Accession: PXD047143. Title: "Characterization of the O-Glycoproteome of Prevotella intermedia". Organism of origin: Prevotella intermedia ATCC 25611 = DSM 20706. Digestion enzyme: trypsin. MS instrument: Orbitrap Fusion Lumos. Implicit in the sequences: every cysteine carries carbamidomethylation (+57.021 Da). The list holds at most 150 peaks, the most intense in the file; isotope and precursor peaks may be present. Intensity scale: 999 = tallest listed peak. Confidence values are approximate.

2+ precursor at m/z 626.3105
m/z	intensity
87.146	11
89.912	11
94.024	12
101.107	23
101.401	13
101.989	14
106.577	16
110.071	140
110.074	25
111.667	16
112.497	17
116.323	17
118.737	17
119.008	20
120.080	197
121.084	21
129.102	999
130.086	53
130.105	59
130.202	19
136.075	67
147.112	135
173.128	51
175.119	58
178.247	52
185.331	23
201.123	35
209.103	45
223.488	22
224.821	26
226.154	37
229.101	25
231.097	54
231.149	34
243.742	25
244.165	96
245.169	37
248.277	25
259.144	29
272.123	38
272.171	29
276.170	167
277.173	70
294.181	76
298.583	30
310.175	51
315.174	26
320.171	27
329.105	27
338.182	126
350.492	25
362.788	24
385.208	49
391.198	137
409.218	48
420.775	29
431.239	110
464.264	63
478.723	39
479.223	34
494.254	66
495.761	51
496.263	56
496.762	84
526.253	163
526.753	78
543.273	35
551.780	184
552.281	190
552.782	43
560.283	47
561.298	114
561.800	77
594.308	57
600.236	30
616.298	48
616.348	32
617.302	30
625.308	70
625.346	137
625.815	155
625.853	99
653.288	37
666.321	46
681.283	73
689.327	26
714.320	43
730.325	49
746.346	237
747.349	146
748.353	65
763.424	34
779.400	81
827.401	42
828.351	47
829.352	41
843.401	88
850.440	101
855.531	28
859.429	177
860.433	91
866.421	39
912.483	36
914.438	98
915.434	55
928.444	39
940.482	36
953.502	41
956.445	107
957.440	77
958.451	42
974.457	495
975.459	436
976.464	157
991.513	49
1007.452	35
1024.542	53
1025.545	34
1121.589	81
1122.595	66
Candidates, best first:
* SIHALASM[Oxidation]SYR (90%)
PTMs: oxidation on M8
Formula: C53H86N16O17S
Matched intensity: 16%
Cleavages seen: 6 of 10
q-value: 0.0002
Ions assigned:
mz,ion
110.07,Imm-H
136.08,Imm-Y
173.13,a2
175.12,y1
201.12,b2
320.17,b3-H2O
338.18,b3
409.22,b4
494.25,y9-CH4SO^2+
526.25,y9^2+
526.75,y9^2+ 13C
594.31,prec-CH4SO^2+
666.32,y6-CH4SO
779.40,y7-CH4SO
827.40,b8
843.40,y7
850.44,y8-CH4SO
914.44,b9
915.43,b9 13C
Another precursor seems to contribute: FKDLGEEHFK/2 at m/z 625.31, with y1 147.11, b2 276.17, y2 294.18, b3 391.20, y3 431.24, y4 560.28, b5 561.30, y5 689.33, y6 746.35, y7 859.43, b8 956.45, y8 974.46